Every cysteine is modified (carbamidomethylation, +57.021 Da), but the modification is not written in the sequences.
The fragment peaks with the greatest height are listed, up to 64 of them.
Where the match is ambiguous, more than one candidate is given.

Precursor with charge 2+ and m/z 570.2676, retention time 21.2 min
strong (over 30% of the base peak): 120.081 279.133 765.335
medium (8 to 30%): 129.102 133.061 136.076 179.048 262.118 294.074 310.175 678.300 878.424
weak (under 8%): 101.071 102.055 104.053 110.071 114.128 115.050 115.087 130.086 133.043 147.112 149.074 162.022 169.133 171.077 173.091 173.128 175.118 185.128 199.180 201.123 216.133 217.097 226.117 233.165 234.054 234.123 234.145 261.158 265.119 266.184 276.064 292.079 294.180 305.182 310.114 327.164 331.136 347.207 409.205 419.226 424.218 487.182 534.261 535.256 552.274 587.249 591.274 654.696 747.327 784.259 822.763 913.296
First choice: GGFLSSGDNASK - 0.99
Theoretical neutral mass: 1138.5255 Da | Error: -4.2 ppm | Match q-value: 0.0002
Fragment ions:
y1: 147.11
y2: 234.15
y3: 305.18
y4: 419.23
y5: 534.26
y6: 591.27
y7: 678.30
y8: 765.34
y9: 878.42
b2: 115.05
b3: 262.12
y1-H2O: 129.10
y1-NH3: 130.09
y2-H2O: 216.13
y8-H2O: 747.33
a3: 234.12
internal-LS-CO: 173.13
internal-LS: 201.12
internal-FL-CO: 233.17
internal-FL: 261.16
imm(F): 120.08

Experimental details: Enzyme: trypsin. Acquisition: HCD on Q Exactive HF.